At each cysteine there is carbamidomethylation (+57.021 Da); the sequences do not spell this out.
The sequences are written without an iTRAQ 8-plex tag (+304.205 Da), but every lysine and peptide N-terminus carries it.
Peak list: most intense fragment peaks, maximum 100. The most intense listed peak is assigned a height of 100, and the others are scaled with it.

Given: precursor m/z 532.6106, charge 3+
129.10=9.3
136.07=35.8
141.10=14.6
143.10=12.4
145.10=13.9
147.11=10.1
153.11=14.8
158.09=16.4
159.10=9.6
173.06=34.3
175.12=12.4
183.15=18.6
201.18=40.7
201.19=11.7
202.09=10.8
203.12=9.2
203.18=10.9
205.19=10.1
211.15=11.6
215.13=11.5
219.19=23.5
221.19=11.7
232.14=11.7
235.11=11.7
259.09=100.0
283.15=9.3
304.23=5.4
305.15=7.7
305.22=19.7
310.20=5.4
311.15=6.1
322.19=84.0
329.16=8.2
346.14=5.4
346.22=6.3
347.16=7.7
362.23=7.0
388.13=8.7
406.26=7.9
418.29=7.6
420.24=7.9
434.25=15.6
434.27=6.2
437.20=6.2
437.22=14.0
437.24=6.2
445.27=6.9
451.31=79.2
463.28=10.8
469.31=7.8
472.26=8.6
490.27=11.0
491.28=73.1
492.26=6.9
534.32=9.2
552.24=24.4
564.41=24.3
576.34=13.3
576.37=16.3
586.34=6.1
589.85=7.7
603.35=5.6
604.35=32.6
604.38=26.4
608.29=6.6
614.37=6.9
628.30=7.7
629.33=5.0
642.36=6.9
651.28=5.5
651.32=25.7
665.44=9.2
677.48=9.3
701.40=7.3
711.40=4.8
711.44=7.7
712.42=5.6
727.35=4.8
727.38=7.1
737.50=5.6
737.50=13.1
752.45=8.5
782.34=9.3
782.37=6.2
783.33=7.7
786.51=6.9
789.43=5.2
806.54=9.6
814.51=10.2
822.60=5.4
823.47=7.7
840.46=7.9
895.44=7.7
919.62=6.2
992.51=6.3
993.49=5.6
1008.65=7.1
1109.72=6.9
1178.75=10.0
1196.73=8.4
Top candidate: EGLPLMVN[+0.9840]DFR
Confidence in the match: firm, 99%
Other contenders: none close
Modified residues: deamidation on N8
Chemical formula: C64[13C]7H114N17[15N]O21S
Matched intensity: 30%
Cleavages seen: 10 of 10
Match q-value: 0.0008
Species: Arachis hypogaea
Neutral mass: 1594.810 Da
Residues whose order the peaks leave open: none
Fragment annotation:
- y(2), 322.19
- b(2), 491.28
- b(3), 604.35
- y(5), 651.32
- y(4), 552.24
- cleaved tag, 305.22
- y(1)-NH3, 158.09
- a(3), 576.37
- b(1), 434.25
- y(3), 437.22
- y(1), 175.12
- a(2), 463.28
- b(5), 814.51
- y(6), 782.34
- a(1), 406.26
- y(2)-NH3, 305.15
- y(7), 895.44
- b(4), 701.40
- a(5), 786.51
- y(8), 992.51
- b(3)-H2O, 586.34

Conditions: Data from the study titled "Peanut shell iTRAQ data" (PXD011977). The sample was sourced from Arachis hypogaea. For digestion, trypsin was used. The mass spectrometer was TripleTOF 5600.